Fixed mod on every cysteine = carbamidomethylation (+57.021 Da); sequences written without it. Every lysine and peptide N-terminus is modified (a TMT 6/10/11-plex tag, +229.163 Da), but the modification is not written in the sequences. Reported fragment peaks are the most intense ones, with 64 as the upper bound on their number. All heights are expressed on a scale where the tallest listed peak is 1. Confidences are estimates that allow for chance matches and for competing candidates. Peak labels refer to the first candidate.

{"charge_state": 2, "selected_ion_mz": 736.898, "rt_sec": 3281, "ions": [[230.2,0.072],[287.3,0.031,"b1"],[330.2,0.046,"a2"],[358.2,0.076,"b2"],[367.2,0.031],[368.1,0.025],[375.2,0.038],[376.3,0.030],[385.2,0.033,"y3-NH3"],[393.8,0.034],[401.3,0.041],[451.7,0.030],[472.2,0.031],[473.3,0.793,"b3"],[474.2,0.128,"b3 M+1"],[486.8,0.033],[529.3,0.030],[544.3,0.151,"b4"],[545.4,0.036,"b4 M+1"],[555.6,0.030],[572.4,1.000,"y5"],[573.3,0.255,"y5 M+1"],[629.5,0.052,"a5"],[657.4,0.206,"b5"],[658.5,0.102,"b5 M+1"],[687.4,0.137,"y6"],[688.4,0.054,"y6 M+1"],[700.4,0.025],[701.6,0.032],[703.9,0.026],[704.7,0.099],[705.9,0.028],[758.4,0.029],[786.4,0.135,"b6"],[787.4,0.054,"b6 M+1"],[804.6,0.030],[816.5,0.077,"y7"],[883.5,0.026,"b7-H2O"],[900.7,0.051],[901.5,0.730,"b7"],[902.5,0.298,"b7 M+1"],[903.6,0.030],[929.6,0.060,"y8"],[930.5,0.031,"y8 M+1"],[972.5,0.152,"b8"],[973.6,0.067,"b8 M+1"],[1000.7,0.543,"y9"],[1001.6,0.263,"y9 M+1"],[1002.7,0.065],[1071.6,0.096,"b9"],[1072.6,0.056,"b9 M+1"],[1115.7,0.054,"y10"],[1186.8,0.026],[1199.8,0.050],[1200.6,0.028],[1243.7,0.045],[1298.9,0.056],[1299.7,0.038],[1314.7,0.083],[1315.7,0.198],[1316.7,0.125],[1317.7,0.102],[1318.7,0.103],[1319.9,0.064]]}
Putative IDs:
#1 GADALEDAVQVR (99%)
PTMs: only the fixed ones
Matched intensity: 77%
Backbone bonds with an ion: 9 of 11
Residues whose order the peaks leave open: Q10-R12

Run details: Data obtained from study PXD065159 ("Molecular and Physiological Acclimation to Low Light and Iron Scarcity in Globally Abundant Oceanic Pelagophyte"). The biological material was derived from Pelagomonas calceolata. Experimental condition: strain: CCMP1756; material: cells; medium: Aquil synthetic seawater; mixed conditions: iron replete, deplete and resupply at high and low light, day and night, plus pooled reference; fraction: 10. Digested with trypsin. Setup: LTQ Orbitrap Velos, CID. MS2 resolution: low (0.5 m/z tolerance).